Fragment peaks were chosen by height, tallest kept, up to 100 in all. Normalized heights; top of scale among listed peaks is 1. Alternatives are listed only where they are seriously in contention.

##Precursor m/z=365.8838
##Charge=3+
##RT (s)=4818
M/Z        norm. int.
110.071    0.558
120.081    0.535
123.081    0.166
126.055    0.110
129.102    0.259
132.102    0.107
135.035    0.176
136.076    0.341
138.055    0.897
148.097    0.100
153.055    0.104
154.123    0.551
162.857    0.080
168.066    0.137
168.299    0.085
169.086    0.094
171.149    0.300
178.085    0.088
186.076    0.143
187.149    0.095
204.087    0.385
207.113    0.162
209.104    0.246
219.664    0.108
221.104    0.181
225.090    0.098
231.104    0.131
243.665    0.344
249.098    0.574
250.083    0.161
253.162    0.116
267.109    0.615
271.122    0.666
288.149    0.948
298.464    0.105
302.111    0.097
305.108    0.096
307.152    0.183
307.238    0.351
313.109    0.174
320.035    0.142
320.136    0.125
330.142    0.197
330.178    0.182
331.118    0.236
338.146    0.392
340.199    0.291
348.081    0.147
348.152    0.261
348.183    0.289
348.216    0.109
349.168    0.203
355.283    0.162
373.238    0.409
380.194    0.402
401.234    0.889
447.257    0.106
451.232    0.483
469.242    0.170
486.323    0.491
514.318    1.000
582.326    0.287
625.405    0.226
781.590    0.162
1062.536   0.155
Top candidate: MRLLIEHAL (99%)
Mods: none; Calculated mass: 1094.6270 Da; Backbone bonds with an ion: 7 of 8; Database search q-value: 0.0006; Species: Homo sapiens; Precursor neutral mass: 1094.630 Da; Stretches of unproven order: M1-R2
Assignments: 110.071: imm. H; 132.102: y1; 271.122: b2-NH3; 288.149: b2; 320.136: internal EHA-H2O; 338.146: internal EHA; 340.199: y3; 373.238: a3; 380.194: internal IEH; 401.234: b3; 447.257: b7++; 451.232: y4-H2O; 469.242: y4; 486.323: a4; 514.318: b4; 582.326: y5

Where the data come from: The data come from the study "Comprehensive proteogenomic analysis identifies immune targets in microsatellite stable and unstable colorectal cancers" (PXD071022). Source species: Homo sapiens. Experimental condition: material: primary tumor tissue (colon); clinical group: colorectal adenocarcinoma; extract: HLA class I peptides (W6/32 immunoprecipitation). Digestion protocol: none (no protease). The instrument in this experiment was Orbitrap Ascend.